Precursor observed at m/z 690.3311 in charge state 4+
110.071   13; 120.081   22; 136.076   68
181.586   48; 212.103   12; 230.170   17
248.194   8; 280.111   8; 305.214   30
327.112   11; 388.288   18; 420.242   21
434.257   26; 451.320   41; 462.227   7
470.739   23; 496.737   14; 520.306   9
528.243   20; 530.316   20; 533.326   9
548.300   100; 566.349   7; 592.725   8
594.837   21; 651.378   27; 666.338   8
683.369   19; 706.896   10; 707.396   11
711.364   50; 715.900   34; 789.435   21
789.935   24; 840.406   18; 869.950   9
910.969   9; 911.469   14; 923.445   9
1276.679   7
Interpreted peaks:
m/z 451.320: y1 +K(+304.21)
m/z 566.349: y2 +D
m/z 530.316: y6++
m/z 594.837: y7++ +E
m/z 651.378: y8++ +L
m/z 715.900: y9++ +E
m/z 789.435: y10++ +F
m/z 434.257: b1 +(+304.21)-E
m/z 548.300: b2 +N
m/z 711.364: b3 +Y
m/z 840.406: b4 +E
m/z 706.896: y9-H2O++
m/z 910.969: y12-H3PO4++
m/z 923.445: b5-H3PO4
m/z 520.306: a2
m/z 683.369: a3
m/z 110.071: H immonium
m/z 120.081: F immonium
m/z 136.076: Y immonium
m/z 305.214: tag ion
m/z 707.396: y9-H2O++ M+1
m/z 789.935: y10++ M+1
m/z 911.469: y12-H3PO4++ M+1
Best hit: (+304.21)-ENYET(+79.97)C(+57.02)FELEHSLRDK(+304.21) (99%)
Mods: a TMTpro tag on the N-terminus, phosphorylation on T5, carbamidomethylation on C6 and a TMTpro tag on K16; Formula: C104[13C]14H183N26[15N]4O41PS; Bond coverage: 11 of 15; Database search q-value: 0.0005; Source protein: choline-phosphate cytidylyltransferase (PF3D7_1316600, Q8IEE9); Position in protein: 360-375; Species: Plasmodium falciparum; Observed mass: 2757.295 Da

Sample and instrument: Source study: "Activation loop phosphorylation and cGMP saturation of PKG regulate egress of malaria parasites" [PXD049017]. The sample under study is from Plasmodium falciparum 3D7. Conditions of this sample: strain: 3D7; material: schizonts; treatment: compound 2 for 2 h then washout for 15 min; extract: phosphopeptides (SMOAC TiO2 and Fe-NTA), high pH reversed-phase fraction; tmt mix: PKG-GFP control, pkg T695A and pkg T695E lines (rapamycin treated), 3 biological x 2 technical replicates; fraction: 4. Digestion was done with trypsin. For these measurements the instrument was Orbitrap Eclipse and fragmentation was done by HCD.